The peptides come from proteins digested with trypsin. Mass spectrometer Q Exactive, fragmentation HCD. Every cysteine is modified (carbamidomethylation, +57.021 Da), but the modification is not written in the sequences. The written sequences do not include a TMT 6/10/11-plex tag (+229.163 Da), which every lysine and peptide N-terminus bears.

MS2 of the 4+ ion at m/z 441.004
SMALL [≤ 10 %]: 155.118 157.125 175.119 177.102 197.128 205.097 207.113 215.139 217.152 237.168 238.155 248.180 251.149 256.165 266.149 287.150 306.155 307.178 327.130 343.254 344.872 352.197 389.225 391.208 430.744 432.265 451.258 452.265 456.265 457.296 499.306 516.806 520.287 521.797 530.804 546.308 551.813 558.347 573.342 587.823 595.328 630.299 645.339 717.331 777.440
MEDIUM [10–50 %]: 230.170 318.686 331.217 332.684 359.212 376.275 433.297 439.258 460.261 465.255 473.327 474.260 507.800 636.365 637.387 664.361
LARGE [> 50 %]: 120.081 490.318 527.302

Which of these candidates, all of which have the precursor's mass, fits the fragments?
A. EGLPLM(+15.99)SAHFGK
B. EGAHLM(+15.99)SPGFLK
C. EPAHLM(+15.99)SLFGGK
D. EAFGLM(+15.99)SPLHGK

Best fit: C
b and y ions matched in the spectrum: 4 for A, 2 for B, 12 for C and 4 for D.

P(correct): 90%
Fragment ions:
| m/z | ion |
|---|---|
| 120.081 | imm(F) |
| 490.318 | y(3)+ |
| 527.302 | b(3)+ |
| 376.275 | y(1)+ |
| 332.684 | b(4)++ |
| 230.170 | tag ion |
| 433.297 | y(2)+ |
| 664.361 | b(4)+ |
| 359.212 | b(1)+ |
| 637.387 | y(4)+ |
| 636.365 | a(4)+ |
| 331.217 | a(1)+ |
| 499.306 | a(3)+ |
| 456.265 | b(2)+ |
| 389.225 | b(5)++ |
| 217.152 | y(2)++ |
| 777.440 | b(5)+ |
| 177.102 | internal FG-CO |
| 251.149 | internal HL |
| 205.097 | internal FG |
| 306.155 | internal PAH |